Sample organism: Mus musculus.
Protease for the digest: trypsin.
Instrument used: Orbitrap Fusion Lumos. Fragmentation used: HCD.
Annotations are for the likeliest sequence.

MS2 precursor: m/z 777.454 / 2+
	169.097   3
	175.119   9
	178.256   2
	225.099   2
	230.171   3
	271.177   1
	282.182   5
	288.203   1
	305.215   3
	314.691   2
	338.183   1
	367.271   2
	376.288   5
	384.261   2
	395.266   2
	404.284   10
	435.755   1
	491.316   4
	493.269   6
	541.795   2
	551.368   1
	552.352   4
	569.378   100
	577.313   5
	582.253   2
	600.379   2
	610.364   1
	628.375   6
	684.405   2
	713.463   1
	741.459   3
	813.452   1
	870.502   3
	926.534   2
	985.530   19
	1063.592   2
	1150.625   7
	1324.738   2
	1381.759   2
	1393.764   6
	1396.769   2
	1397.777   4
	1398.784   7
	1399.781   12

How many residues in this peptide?
Residues: 11.

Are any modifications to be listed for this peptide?
Yes. Modification entry: a TMTpro tag on the N-terminus.

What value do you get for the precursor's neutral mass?
Computed: 1552.893 Da. Method: (m/z − 1.00728) × 2.

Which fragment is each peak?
{"y1 +R": 175.119, "y2 +I": 288.203, "y5 +PAL": 569.378, "y6 +D": 684.405, "y7 +E": 813.452, "y8 +I": 926.534, "y9 +H": 1063.592, "y10 +S": 1150.625, "b1 +(tmtpro)-V": 404.284, "b2 +S": 491.316, "b3 +H": 628.375, "b4 +I": 741.459, "b5 +E": 870.502, "b5 2+": 435.755, "b6 +D": 985.530, "b6 2+": 493.269, "b7 2+ +P": 541.795, "b8 2+ +A": 577.313, "y2-NH3": 271.177, "y3-NH3": 384.261, "y5-NH3": 552.352, "b3-H2O": 610.364, "a1": 376.288, "a3": 600.379, "a4": 713.463, "internal PA": 169.097, "internal SH": 225.099, "internal PAL": 282.182, "internal SHI": 338.183, "internal PALI": 395.266, "intact tag": 305.215}

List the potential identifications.
(tmtpro)-VSHIEDPALIR (prob. 99%)

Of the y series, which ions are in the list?
y1, y2, y5, y6, y7, y8, y9 and y10.

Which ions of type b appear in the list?
b1, b2, b3, b4, b5, b6, b7 and b8.

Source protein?
NADH dehydrogenase [ubiquinone] 1 beta subcomplex subunit 4 (Ndufb4, Q9CQC7), residues 57 to 67.